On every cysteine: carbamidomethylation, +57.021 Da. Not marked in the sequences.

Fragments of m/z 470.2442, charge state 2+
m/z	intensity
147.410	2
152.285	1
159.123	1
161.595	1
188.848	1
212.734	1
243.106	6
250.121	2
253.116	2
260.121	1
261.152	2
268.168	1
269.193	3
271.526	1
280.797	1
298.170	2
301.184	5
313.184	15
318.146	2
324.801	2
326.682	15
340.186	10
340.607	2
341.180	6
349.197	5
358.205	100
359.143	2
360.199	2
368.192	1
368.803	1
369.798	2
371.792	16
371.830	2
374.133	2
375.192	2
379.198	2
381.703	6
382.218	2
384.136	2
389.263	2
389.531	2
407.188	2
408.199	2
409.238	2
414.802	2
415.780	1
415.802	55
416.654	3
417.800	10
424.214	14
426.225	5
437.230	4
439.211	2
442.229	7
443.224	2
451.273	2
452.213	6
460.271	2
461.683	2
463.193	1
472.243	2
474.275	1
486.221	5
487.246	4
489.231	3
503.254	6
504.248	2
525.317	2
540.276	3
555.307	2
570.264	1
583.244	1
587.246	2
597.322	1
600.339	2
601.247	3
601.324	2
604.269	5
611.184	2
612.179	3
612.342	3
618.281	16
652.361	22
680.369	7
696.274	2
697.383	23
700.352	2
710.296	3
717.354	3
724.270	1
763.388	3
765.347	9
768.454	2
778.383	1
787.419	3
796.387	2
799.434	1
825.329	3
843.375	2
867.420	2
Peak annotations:
  261.152 y_2+
  358.205 y_3+
  487.246 y_4+
  600.339 y_5+
  697.383 y_6+
  349.197 y_6++
  243.106 b_2+
  341.180 y_3-NH3+
  340.186 y_6-H2O++
Candidate: QNPLEPKN
Chance of being right: 95%
Lower-ranked matches: n/a
Modifications: none | Mass error: -8.8 ppm | Explained intensity: 30% | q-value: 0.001 | Specificity: one end was not made by the enzyme

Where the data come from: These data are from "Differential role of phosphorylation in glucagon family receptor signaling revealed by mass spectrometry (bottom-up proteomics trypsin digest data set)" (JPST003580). The sample was sourced from Homo sapiens. Recorded for this sample: strain: FreeStyle 293-F; material: cells; treatment: GIP (1-42); dose: 1 µM; time: 10 min. Protease for the digest: trypsin.